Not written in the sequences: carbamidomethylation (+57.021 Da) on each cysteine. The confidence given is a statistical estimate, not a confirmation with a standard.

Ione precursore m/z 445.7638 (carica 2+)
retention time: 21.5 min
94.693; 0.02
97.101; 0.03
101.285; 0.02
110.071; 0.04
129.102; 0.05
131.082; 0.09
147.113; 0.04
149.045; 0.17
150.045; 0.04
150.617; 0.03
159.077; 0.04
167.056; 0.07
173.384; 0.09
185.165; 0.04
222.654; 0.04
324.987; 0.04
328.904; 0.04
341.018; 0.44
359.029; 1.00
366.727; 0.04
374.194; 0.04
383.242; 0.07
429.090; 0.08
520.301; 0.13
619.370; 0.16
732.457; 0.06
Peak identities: Imm-H at 110.071, y1-H2O at 129.102, a2 at 131.082, y1 at 147.113, b2 at 159.077, y6²⁺ at 366.727, int VHH at 374.194, y3 at 383.242, y4 at 520.301, y5 at 619.370, y6 at 732.457
Best hit: SAIVHHVK (0.99)
Calculated monoisotopic mass: 889.5134 Da
Precursor error: -0.4 ppm
Matched intensity: 26%
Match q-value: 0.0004
Protein: NADH-quinone oxidoreductase subunit M (nuoM, A0A0D8FWL1)
Position in protein: 481-488
Species: Ferrimicrobium acidiphilum
Cleavage: one end was not made by the enzyme
Residues whose order the peaks leave open: S1-A2, H6-V7

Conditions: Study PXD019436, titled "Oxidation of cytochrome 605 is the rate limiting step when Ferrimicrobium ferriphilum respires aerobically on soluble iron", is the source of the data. Material from Ferrimicrobium acidiphilum DSM 19497 was analysed. Conditions of this sample: strain: DSM 19497; material: cells. Proteins were proteolysed with trypsin. Acquisition details: instrument Orbitrap Fusion, fragmentation HCD.